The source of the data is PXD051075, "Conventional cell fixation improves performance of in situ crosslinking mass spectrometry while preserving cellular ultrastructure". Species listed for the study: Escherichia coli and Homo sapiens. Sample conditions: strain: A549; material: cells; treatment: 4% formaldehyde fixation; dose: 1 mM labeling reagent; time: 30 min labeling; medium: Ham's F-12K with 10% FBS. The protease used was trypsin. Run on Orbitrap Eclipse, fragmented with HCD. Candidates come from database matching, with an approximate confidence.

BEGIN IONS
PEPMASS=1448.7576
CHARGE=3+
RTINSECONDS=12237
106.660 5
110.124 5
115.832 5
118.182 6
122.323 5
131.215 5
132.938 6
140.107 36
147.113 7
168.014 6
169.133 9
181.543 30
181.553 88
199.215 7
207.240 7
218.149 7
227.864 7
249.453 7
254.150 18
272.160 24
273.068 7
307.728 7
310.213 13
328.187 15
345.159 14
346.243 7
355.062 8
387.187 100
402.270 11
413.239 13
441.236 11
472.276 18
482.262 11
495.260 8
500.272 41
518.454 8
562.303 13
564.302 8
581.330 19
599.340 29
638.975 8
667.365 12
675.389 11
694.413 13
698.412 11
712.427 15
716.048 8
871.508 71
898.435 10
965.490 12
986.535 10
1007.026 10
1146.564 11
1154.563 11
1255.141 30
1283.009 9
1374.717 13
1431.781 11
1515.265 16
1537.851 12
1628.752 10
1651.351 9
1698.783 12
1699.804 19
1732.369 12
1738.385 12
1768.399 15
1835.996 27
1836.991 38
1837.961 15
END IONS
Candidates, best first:
1. SK(+56.03)DIVLVAYSALGSHREEPWVDPNSPVLLEDPVLC(+57.02)ALAK (toss-up, 40%)
2. other (toss-up, 60%)
Neutral mass: 4343.251 Da
Matched peaks: 147.113 = y1 | 218.149 = y2 | 402.270 = y4 | 562.303 = y5 | 675.389 = y6 | 871.508 = y8 | 986.535 = y9 | 1835.996 = y17 | 272.160 = b2 | 387.187 = b3 | 500.272 = b4 | 599.340 = b5 | 712.427 = b6 | 1255.141 = b22^2 | 254.150 = b2-H2O | 482.262 = b4-H2O | 581.330 = b5-H2O | 694.413 = b6-H2O | 472.276 = a4 | 310.213 = int(PVL) | 328.187 = int(DIV) | 345.159 = int(LC(+57.02)A) | 413.239 = int(K(+56.03)DI) | 495.260 = int(PNSPV) | 667.365 = int(PVLLED) | 1836.991 = y17 isotope